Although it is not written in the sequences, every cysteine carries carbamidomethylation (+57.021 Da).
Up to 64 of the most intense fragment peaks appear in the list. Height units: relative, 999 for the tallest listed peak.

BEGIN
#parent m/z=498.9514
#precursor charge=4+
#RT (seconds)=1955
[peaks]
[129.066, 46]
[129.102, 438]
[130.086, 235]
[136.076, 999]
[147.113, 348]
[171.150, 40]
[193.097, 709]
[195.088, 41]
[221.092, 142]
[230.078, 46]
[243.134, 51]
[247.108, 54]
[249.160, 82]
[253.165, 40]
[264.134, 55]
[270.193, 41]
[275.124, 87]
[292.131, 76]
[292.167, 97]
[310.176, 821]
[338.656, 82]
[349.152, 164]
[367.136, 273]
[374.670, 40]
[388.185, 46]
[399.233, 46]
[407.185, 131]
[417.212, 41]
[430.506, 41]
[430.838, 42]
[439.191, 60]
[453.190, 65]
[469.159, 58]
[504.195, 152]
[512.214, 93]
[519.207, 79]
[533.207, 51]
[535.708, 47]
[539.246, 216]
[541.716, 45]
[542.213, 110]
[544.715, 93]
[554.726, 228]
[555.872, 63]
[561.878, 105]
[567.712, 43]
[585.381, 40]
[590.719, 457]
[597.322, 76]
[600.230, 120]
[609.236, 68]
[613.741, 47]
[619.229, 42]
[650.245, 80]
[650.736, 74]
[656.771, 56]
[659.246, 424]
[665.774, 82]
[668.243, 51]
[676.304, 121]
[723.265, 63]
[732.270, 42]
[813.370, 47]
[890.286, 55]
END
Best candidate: unassigned
Neutral mass: 1991.776 Da

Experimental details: The sample originates from Bos taurus. Recorded for this sample: material: lens cortex (laser capture microdissected). The digesting enzyme was trypsin. The peptide ions were fragmented by HCD; the mass spectrometer was Q Exactive Plus.